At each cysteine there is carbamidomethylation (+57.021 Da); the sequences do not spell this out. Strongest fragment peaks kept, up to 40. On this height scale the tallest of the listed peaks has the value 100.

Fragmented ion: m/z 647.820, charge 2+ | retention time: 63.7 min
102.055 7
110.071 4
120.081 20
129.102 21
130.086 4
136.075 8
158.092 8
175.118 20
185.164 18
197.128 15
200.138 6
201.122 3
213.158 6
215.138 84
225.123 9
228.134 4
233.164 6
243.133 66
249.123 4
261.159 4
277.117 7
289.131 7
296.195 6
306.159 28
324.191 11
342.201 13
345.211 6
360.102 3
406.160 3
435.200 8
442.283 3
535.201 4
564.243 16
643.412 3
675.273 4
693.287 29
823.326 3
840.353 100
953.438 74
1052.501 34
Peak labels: y1 +R = 175.118, y2 +M = 306.159, y3 +E = 435.200, y4 +E = 564.243, y5 +E = 693.287, y6 +F = 840.353, y7 +I = 953.438, y8 +V = 1052.501, b2 +EL = 243.133, b3 +V = 342.201, y1-NH3 = 158.092, y2-NH3 = 289.131, y5-H2O = 675.273, y6-NH3 = 823.326, b2-H2O = 225.123, b3-H2O = 324.191, a1 = 102.055, a2 = 215.138, LV-CO internal = 185.164, LV internal = 213.158, IF-CO internal = 233.164, FE-CO internal = 249.123, IF internal = 261.159, FE internal = 277.117, FEE internal = 406.160, FEEE internal = 535.201, Imm-F = 120.081
Sequence: ELVIFEEEMR (almost certain, 99%)
Monoisotopic mass: 1293.6275 Da | Explained intensity: 87% | Bonds covered: 8 of 9 | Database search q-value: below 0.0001 | Protein: FAD-binding FR-type domain-containing protein (HMPREF9195_00910, A0AA87TF45) | Position in protein: 139-148 | Order not fixed by the main ion series: E1-L2

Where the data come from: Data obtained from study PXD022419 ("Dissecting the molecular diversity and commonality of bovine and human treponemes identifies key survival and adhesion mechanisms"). Sample details: material: cell pellet. Proteolysis: trypsin. The mass spectrometer used for acquisition was Q Exactive.